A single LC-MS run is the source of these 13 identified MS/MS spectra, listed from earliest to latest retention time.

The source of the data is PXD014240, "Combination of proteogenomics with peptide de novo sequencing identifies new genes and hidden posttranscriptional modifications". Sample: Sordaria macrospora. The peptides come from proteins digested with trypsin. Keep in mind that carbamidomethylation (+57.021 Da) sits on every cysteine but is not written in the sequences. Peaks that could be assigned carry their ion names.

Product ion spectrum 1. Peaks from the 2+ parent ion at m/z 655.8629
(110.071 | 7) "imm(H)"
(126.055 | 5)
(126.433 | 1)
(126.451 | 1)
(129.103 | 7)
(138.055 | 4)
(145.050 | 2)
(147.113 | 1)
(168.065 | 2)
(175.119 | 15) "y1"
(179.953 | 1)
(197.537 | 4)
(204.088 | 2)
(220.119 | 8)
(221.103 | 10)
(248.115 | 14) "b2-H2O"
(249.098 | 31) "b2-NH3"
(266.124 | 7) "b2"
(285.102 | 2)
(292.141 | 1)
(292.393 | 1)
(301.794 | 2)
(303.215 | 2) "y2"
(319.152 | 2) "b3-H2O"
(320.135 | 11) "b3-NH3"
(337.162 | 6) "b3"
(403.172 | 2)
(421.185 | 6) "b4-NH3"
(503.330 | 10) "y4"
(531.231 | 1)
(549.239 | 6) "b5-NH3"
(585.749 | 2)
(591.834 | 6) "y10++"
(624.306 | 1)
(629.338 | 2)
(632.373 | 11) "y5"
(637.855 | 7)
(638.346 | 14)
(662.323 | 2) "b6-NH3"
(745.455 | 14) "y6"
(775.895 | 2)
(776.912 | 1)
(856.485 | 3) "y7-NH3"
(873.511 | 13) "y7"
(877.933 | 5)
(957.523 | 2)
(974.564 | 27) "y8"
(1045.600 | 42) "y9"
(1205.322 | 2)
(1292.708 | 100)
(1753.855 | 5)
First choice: QHATQIESLKR
Probability: 99%
Chemical formula: C55H95N19O18 | Monoisotopic mass: 1309.7102 Da | Protein's organism: Sordaria macrospora | Measured neutral mass: 1309.711 Da

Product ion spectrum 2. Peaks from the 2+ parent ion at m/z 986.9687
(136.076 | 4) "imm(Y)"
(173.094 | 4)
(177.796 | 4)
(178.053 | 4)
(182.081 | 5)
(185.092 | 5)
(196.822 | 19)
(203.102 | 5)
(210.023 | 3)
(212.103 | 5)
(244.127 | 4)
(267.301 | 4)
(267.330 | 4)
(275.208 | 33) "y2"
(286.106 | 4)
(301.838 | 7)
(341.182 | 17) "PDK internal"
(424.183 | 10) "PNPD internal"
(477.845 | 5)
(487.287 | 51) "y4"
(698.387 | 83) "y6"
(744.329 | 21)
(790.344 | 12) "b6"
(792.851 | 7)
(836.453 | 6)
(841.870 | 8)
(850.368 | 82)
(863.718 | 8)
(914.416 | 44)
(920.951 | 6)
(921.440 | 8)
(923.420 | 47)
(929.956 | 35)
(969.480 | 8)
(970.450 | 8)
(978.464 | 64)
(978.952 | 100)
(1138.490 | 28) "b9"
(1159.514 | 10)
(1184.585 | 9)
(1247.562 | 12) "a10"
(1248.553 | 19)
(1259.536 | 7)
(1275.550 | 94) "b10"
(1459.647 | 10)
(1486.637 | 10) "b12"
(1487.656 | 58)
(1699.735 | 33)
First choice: DRFNQEAYNHPNPDKK
Probability: 90%
Chemical formula: C85H125N27O28 | Monoisotopic mass: 1971.9187 Da | Protein's organism: Sordaria macrospora | Measured neutral mass: 1971.923 Da

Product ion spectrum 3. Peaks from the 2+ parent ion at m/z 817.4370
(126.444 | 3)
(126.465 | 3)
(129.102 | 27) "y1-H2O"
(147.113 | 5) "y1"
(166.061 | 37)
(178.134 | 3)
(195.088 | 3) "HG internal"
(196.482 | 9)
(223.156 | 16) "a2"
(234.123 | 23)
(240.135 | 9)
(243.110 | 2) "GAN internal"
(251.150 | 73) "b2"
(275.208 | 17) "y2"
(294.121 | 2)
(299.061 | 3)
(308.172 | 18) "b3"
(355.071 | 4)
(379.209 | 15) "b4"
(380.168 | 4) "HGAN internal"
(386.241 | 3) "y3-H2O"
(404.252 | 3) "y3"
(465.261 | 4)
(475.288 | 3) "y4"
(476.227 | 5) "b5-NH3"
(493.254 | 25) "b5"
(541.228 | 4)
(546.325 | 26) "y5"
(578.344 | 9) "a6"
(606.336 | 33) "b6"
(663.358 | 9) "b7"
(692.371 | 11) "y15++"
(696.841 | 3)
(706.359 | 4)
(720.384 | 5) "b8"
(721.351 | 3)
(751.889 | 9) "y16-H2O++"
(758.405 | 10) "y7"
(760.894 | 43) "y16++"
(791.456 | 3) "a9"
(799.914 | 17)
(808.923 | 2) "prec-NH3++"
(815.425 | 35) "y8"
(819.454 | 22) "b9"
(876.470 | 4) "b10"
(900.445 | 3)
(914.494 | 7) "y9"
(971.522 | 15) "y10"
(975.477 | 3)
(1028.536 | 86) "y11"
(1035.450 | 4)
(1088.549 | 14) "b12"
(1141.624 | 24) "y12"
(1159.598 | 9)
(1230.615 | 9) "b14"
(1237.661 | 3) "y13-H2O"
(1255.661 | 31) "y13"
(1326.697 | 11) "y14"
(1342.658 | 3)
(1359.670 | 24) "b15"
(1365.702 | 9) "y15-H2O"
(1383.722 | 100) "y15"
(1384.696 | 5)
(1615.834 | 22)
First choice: IHGANIGGVGPDAAEKK
Probability: 99%
Chemical formula: C70H116N22O23 | Monoisotopic mass: 1632.8584 Da | Protein's organism: Sordaria macrospora | Measured neutral mass: 1632.859 Da

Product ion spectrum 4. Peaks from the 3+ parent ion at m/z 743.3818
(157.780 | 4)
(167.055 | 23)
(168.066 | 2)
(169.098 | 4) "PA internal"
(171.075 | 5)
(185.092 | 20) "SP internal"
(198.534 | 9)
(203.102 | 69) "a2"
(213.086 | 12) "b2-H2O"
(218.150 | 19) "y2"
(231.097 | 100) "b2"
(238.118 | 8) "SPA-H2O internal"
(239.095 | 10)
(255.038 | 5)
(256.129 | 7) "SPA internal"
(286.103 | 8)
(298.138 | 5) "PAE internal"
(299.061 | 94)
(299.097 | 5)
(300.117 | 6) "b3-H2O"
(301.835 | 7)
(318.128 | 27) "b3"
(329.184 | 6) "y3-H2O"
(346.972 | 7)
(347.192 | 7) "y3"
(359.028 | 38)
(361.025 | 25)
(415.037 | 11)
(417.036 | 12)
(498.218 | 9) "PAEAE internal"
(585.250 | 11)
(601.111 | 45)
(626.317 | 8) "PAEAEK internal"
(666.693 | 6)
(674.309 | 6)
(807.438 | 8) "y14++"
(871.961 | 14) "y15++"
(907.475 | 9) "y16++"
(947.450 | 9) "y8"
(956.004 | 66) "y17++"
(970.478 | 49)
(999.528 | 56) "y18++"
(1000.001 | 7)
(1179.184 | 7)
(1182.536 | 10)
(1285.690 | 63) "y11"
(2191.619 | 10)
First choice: TESPAEAEKPKIEEVKDEAK
Probability: 90%
Chemical formula: C95H158N24O37 | Monoisotopic mass: 2227.1220 Da | Protein's organism: Sordaria macrospora | Measured neutral mass: 2227.124 Da

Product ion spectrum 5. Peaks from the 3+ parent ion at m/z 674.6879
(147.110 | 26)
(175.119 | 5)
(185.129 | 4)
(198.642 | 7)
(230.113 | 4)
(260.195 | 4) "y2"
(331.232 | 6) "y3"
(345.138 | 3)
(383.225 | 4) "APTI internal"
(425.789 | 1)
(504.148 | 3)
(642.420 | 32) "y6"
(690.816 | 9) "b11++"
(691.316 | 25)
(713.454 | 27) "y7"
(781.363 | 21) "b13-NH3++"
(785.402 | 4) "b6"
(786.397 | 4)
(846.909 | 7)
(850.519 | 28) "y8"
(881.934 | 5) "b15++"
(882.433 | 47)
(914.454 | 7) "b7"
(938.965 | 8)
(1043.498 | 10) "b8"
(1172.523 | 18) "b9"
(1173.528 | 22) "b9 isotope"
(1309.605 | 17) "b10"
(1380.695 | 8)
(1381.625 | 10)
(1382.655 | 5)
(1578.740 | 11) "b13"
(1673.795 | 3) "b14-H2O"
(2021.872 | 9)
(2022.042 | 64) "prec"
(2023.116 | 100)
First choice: RKIEEEEEEHAPTIALK
Probability: 99%
Chemical formula: C87H144N24O31 | Monoisotopic mass: 2021.0429 Da | Protein's organism: Sordaria macrospora | Measured neutral mass: 2021.042 Da

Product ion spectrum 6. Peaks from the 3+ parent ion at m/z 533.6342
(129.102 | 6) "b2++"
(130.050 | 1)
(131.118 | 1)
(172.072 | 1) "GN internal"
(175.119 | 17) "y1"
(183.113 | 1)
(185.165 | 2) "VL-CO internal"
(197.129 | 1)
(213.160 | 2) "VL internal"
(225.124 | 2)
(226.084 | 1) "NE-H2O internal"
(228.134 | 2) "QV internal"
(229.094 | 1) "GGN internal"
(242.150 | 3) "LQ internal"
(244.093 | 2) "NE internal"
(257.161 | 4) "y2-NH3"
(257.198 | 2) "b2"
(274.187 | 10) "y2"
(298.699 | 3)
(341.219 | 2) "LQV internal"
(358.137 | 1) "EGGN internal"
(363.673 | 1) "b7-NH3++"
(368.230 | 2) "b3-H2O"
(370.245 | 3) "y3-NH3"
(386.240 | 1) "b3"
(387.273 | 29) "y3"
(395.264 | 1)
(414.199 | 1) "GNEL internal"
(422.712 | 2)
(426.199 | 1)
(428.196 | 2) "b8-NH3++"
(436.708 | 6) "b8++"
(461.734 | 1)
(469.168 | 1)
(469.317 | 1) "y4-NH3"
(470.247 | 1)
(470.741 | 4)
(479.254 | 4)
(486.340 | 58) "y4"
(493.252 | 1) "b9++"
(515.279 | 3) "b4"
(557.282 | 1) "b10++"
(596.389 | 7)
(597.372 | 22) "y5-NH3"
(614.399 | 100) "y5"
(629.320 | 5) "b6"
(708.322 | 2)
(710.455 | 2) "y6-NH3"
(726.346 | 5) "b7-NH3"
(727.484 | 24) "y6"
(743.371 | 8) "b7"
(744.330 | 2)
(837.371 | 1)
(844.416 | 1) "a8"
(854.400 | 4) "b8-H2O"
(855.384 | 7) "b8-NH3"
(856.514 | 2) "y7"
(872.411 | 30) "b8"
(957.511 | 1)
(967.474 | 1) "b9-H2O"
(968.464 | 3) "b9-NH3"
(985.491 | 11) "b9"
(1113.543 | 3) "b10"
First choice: KKEEGGNELQVLVR
Probability: 99%
Chemical formula: C68H119N21O23 | Monoisotopic mass: 1597.8788 Da | Protein's organism: Sordaria macrospora | Measured neutral mass: 1597.881 Da

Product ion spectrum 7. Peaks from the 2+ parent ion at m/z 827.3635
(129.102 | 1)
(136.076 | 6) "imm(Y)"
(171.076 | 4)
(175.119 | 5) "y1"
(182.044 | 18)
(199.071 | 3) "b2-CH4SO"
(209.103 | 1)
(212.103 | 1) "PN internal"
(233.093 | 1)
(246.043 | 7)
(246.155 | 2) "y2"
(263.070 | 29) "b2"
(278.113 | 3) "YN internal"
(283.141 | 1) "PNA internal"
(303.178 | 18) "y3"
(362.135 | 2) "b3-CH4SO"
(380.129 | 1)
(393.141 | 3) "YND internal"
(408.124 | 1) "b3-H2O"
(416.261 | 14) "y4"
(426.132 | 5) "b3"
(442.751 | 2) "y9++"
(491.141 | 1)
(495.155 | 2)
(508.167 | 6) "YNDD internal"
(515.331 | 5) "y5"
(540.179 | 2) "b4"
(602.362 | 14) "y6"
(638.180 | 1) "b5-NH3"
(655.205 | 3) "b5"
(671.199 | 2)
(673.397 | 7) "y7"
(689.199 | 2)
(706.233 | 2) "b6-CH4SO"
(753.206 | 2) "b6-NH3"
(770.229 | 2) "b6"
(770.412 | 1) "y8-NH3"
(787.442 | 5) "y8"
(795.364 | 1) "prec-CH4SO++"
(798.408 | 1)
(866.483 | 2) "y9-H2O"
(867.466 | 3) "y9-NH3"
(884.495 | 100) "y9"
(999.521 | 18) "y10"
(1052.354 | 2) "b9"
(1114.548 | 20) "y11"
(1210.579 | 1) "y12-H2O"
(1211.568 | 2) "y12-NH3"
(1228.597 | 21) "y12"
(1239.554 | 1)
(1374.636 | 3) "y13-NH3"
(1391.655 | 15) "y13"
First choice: DM[+15.9949]YNDDPNASVIGAR
Probability: 99%
Chemical formula: C67H104N20O27S | Monoisotopic mass: 1652.7100 Da | Protein's organism: Sordaria macrospora | Measured neutral mass: 1652.712 Da

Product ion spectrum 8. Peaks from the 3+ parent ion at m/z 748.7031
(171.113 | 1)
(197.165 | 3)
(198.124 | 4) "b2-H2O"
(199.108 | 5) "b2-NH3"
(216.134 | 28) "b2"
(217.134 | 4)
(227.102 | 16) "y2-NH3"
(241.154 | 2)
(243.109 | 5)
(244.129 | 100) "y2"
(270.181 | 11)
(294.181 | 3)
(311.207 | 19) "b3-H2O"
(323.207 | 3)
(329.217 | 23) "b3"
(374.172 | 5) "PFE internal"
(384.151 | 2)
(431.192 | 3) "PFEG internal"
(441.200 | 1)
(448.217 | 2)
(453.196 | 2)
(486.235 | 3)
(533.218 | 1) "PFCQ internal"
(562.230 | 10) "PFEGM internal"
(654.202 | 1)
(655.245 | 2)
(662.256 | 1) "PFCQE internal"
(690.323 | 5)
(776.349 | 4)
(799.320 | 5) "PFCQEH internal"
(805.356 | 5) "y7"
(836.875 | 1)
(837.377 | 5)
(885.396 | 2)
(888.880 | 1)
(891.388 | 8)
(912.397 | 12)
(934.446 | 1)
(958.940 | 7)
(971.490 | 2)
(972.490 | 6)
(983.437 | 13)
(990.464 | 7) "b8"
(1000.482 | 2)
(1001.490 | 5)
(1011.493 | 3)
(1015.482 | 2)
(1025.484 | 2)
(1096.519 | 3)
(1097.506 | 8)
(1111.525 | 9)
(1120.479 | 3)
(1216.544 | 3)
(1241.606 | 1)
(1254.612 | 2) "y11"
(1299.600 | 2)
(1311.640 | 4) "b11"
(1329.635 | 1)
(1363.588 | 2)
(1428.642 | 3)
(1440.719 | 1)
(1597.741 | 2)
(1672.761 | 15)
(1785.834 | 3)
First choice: SKLPFCQEHLAKPFEGMPQ
Probability: 90%
Chemical formula: C101H154N26O28S2 | Monoisotopic mass: 2243.0867 Da | Protein's organism: Sordaria macrospora | Measured neutral mass: 2243.087 Da

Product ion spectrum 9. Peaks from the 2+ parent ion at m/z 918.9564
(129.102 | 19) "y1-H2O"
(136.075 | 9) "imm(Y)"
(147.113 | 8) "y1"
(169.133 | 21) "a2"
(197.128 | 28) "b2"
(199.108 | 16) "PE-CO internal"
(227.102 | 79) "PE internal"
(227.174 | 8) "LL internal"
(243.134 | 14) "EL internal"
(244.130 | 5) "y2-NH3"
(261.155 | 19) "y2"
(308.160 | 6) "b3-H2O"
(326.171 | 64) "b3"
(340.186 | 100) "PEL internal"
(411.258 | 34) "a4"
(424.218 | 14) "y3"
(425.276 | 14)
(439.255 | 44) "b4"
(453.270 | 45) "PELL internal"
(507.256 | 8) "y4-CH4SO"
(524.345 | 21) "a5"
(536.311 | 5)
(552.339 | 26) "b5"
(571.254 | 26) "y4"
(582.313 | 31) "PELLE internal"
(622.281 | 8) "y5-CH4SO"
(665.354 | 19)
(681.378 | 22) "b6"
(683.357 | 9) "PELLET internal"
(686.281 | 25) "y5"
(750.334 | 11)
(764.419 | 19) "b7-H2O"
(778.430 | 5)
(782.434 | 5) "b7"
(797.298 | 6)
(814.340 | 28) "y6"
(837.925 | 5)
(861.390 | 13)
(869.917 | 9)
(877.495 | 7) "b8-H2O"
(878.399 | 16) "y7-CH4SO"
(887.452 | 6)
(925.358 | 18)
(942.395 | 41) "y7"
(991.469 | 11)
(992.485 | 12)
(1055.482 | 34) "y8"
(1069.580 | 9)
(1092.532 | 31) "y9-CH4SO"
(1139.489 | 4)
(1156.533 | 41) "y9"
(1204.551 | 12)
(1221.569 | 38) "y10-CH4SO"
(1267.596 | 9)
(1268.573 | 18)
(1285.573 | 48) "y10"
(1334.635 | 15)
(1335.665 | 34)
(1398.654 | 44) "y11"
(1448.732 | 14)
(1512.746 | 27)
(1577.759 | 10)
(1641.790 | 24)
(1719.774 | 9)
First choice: VPELLETIQQDM[+15.9949]YNK
Probability: 99%
Chemical formula: C80H129N19O28S | Monoisotopic mass: 1835.8975 Da | Protein's organism: Sordaria macrospora | Measured neutral mass: 1835.898 Da

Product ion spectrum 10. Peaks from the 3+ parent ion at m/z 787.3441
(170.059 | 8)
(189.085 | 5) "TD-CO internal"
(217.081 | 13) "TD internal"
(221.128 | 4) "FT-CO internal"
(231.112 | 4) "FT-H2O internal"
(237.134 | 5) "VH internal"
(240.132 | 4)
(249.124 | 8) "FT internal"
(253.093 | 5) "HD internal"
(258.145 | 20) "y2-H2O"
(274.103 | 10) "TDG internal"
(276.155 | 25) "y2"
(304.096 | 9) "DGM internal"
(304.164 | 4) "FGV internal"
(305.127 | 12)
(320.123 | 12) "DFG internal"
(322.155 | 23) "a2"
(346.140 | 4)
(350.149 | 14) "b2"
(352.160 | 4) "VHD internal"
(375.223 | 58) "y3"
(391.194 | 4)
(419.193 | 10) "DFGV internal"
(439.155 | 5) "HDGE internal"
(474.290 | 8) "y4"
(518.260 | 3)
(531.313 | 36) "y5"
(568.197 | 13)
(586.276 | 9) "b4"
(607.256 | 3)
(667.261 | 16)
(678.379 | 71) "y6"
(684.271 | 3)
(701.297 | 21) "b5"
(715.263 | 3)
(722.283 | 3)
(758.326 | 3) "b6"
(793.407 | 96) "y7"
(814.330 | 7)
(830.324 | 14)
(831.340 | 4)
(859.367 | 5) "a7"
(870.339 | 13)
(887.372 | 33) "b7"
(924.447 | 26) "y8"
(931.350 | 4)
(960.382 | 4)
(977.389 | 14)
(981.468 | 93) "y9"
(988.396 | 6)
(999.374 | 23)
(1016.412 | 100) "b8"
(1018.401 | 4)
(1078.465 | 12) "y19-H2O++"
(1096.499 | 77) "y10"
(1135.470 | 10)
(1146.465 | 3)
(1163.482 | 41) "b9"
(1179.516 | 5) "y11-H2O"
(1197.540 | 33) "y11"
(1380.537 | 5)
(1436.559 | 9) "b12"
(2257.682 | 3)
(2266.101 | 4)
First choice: WYVHDGEEFTDGMDFGVVEK
Probability: 99%
Chemical formula: C107H146N24O35S | Monoisotopic mass: 2359.0103 Da | Protein's organism: Sordaria macrospora | Measured neutral mass: 2359.010 Da

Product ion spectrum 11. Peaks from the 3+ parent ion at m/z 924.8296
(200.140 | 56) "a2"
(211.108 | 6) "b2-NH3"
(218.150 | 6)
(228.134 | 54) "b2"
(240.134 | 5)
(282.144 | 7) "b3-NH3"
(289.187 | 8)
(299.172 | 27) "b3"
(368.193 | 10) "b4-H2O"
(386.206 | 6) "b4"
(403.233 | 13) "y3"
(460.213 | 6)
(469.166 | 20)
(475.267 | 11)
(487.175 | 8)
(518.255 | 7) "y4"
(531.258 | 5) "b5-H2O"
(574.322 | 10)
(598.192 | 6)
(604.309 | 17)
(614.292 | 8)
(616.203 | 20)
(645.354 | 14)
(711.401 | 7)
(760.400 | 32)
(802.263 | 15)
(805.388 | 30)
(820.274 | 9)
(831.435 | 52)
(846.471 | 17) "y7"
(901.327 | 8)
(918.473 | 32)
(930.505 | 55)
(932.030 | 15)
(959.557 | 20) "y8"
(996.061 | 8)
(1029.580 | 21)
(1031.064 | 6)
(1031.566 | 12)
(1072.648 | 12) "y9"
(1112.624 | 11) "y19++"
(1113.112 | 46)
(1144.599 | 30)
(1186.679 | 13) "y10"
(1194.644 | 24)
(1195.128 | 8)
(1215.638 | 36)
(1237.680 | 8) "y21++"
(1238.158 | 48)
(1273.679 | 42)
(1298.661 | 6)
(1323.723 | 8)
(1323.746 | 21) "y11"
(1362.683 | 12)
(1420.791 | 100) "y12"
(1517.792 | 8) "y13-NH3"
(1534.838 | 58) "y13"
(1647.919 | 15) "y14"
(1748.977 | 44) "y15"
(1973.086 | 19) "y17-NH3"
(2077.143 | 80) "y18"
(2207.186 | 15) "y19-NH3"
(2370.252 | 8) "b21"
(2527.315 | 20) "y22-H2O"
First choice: NLASYFSQLTINPHNILSLKDVER
Probability: 99%
Chemical formula: C124H198N34O38 | Monoisotopic mass: 2771.4606 Da | Protein's organism: Sordaria macrospora | Measured neutral mass: 2771.467 Da

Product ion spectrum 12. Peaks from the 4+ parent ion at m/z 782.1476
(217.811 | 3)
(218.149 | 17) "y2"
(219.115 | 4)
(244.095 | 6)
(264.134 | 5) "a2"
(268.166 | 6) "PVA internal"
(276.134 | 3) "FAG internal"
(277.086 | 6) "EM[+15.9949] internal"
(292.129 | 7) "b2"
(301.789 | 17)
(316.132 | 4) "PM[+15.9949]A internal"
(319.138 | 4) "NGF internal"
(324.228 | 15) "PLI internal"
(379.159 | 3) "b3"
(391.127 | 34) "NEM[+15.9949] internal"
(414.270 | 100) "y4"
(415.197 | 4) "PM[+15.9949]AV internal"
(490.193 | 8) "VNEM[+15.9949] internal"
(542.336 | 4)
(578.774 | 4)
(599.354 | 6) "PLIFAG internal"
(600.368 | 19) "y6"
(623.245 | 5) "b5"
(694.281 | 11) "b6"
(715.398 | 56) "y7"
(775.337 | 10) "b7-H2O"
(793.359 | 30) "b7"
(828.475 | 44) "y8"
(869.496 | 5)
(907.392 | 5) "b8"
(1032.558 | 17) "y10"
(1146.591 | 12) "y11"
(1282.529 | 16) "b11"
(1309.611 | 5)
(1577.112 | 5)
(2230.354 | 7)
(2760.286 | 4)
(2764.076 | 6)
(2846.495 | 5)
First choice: QYSPM[+15.9949]AVNEM[+15.9949]VPLIFAGVNGFLDSVPVAK
Probability: 90%
Chemical formula: C142H221N33O42S2 | Monoisotopic mass: 3124.5613 Da | Protein's organism: Sordaria macrospora | Measured neutral mass: 3124.561 Da

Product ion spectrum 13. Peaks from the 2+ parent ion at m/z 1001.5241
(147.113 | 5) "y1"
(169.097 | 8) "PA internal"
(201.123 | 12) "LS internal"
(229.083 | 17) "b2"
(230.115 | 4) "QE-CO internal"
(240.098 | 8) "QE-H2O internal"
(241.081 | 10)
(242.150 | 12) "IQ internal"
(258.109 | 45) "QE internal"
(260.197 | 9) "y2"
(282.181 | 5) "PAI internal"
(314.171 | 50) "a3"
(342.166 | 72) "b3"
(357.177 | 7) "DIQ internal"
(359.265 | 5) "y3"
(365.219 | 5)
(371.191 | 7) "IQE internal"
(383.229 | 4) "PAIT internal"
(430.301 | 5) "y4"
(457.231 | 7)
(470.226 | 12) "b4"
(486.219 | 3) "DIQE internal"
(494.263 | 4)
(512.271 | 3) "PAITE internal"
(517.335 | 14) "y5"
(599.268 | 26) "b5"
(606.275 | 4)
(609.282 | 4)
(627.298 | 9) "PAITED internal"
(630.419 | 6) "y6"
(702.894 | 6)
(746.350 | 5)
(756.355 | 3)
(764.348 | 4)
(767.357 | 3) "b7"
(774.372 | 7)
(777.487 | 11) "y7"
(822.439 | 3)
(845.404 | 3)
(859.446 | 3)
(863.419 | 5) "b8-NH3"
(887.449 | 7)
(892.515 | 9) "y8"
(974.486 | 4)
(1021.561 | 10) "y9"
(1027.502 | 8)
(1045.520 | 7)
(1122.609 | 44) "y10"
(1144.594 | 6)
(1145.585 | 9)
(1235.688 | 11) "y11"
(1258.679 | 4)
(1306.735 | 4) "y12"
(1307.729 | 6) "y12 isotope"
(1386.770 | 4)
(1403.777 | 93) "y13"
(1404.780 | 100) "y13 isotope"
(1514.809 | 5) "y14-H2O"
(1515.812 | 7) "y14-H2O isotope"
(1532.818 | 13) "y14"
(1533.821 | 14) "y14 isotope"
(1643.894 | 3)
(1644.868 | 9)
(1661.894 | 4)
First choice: [+42.0106]-ADIQEPAITEDFLSAVLK
Probability: 99%
Chemical formula: C90H144N20O31 | Monoisotopic mass: 2001.0306 Da | Protein's organism: Sordaria macrospora | Measured neutral mass: 2001.034 Da